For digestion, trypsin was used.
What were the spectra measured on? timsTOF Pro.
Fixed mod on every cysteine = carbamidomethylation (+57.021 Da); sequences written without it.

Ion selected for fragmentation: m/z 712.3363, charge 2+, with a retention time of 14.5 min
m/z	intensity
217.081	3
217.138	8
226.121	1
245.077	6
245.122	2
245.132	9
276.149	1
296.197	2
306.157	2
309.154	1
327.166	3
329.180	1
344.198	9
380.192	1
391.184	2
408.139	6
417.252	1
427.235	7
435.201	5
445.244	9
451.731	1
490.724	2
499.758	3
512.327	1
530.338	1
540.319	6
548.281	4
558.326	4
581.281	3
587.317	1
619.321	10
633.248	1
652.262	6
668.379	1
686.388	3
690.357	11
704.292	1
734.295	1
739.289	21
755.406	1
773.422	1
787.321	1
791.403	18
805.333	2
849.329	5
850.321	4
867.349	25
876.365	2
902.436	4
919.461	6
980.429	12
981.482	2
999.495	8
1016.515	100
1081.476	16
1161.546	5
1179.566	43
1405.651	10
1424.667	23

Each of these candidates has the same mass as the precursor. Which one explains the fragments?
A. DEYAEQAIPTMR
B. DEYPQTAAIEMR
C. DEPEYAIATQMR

B; DEYPQTAAIEMR.

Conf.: fairly confident, 90%
Fragment annotation: y2 306.157, y3 435.201, y4 548.281, y5 619.321, y6 690.357, y7 791.403, y8 919.461, y9 1016.515, y10 1179.566, b2 245.077, b3 408.139, b5 633.248, b6 734.295, b7 805.333, b8 876.365, y8-NH3 902.436, y9-NH3 999.495, y9-H2O²⁺ 499.758, y10-H2O²⁺ 581.281, b7-H2O 787.321, a2 217.081, internal PQT-H2O 309.154, internal PQT 327.166